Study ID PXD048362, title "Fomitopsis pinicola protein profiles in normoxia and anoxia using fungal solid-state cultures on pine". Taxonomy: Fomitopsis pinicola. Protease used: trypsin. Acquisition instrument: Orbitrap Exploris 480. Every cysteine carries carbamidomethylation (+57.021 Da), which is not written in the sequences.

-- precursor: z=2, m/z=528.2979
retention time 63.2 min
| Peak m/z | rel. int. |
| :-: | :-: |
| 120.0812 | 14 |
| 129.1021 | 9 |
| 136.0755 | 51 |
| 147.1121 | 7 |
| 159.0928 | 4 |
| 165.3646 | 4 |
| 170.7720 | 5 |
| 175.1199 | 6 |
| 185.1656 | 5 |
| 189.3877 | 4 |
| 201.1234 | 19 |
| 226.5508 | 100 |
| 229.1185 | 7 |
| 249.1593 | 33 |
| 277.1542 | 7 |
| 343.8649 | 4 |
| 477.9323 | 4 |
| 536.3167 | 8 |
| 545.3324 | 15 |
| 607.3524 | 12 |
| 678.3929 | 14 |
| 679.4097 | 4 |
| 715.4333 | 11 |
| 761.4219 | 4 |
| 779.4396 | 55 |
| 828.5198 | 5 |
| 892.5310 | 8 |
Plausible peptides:
- YLTAATIFR: 99%
Mods: none
Share of listed intensity explained: 50%
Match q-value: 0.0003
Measured neutral mass: 1054.581 Da
Ion assignments: y7 779.4396; imm(Y) 136.0755; a2 249.1593; imm(F) 120.0812; y6 678.3929; y5 607.3524; y8 892.5310; y4 536.3167; b2 277.1542; y1 175.1199; y7-H2O 761.4219